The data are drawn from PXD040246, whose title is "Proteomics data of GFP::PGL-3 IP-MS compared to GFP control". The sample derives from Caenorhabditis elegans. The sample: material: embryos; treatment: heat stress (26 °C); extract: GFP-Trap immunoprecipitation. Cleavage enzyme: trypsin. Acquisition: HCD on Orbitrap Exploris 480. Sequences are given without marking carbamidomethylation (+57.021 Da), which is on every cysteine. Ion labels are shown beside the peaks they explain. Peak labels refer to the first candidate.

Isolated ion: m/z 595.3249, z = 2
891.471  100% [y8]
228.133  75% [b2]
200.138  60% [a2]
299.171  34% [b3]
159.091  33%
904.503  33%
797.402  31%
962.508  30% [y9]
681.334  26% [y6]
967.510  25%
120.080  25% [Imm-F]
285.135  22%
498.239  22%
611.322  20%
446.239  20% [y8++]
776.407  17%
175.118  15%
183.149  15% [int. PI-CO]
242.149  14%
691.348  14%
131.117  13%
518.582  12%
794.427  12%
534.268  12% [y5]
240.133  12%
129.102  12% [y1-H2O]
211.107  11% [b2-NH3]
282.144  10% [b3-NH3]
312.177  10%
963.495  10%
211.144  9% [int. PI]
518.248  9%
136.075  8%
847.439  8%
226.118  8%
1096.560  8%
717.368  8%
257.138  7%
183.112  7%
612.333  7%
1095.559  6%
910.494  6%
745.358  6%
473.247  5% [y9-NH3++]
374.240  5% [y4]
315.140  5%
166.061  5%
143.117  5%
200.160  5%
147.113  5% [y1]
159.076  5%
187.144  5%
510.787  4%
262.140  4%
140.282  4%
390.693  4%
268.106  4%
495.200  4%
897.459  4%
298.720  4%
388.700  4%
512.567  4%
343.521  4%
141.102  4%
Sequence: NLAPIFCGGLK (0.99)
PTMs: only the fixed ones; Calculated monoisotopic mass: 1188.6325 Da; Precursor error: +2.3 ppm; Intensity explained: 49%; Bonds covered: 6 of 10; Species: Caenorhabditis elegans; Order taken from the database: N1-L2, P4-I5, G8-L10